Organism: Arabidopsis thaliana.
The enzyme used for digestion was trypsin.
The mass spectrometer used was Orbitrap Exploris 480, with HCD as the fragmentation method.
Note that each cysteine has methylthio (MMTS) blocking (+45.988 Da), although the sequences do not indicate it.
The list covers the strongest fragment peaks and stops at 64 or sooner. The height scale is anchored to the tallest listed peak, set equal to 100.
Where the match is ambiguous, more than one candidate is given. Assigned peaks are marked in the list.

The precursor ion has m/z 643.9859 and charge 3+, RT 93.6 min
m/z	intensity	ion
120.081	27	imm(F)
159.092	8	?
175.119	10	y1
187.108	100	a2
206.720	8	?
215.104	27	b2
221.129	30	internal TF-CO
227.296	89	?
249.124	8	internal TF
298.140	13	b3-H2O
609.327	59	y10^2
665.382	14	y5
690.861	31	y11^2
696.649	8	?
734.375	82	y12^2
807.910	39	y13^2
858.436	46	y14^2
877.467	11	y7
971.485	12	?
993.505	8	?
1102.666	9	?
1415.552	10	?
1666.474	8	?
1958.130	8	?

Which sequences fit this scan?
1) DVTFSYPSRPDVMIFR, almost certain, 99%

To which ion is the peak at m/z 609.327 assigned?
The peak at m/z 609.327 comes from y10^2, that is, the last 10 residues (PSRPDVMIFR), charge 2+.